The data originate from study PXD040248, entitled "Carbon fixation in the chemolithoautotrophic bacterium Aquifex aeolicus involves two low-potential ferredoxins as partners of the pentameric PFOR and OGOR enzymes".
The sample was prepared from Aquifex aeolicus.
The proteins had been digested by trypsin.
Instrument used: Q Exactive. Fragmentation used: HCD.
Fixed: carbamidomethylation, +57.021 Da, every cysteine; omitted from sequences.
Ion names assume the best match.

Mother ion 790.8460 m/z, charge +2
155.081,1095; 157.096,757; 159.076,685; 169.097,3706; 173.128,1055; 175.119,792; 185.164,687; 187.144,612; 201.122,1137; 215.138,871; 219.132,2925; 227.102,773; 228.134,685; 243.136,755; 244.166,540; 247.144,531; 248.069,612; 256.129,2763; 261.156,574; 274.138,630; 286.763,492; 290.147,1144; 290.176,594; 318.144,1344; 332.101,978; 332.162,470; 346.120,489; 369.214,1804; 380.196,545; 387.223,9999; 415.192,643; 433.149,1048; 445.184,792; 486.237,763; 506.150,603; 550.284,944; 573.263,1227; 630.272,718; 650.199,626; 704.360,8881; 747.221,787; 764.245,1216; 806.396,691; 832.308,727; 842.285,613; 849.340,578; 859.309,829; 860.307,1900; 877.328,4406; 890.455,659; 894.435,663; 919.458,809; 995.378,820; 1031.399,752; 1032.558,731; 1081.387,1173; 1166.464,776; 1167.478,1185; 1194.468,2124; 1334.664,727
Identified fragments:
m/z 155.081: int. PG
m/z 159.076: int. AS
m/z 169.097: int. PA
m/z 201.122: y2-H2O
m/z 219.132: y2
m/z 228.134: int. NI
m/z 248.069: b2
m/z 256.129: int. PAS
m/z 318.144: int. PGY
m/z 332.101: int. CGN
m/z 332.162: int. YPA
m/z 346.120: int. CGQ
m/z 369.214: y4-H2O
m/z 387.223: y4
m/z 433.149: b4
m/z 445.184: int. CGNI
m/z 486.237: int. PGYPA
m/z 506.150: int. CGQC
m/z 550.284: y5
m/z 573.263: int. PGYPAS
m/z 650.199: b6
m/z 704.360: y7
m/z 747.221: b7-NH3
m/z 764.245: b7
m/z 859.309: b8-H2O
m/z 860.307: b8-NH3
m/z 877.328: b8
m/z 1031.399: b10
m/z 1166.464: a11
m/z 1194.468: b11
Possible identities:
#1 SCGQCGNIPGYPASI 0.99
Explained intensity: 72% | Bonds covered: 8 of 14 | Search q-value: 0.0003 | Observed mass: 1579.677 Da | Specificity: one end was not made by the enzyme | Stretches of unproven order: S1-C2, G3-Q4, C5-G6, P9-G10, P12-A13, S14-I15